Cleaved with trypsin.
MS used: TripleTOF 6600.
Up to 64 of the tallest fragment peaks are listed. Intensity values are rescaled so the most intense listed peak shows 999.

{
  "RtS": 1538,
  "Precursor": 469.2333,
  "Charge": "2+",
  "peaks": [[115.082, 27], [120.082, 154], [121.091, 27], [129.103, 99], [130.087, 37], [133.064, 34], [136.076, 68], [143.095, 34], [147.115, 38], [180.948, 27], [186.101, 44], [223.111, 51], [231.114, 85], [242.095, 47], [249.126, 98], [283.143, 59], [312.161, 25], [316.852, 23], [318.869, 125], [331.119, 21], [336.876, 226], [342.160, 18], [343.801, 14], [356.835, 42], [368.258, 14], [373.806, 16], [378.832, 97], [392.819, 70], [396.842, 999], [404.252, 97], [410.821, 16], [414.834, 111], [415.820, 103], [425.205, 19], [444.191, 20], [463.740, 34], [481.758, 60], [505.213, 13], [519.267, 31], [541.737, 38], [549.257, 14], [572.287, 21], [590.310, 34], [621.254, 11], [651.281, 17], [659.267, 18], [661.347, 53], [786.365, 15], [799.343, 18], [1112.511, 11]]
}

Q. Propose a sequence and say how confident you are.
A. EFAADSGLK
Conf.: 0.99

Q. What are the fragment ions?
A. 120.082 = immonium F, 129.103 = y1-H2O, 130.087 = y1-NH3, 147.115 = y1, 249.126 = a2, 404.252 = y4, 519.267 = y5, 590.310 = y6, 621.254 = b6, 661.347 = y7

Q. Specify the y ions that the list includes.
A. y1, y4, y5, y6 and y7.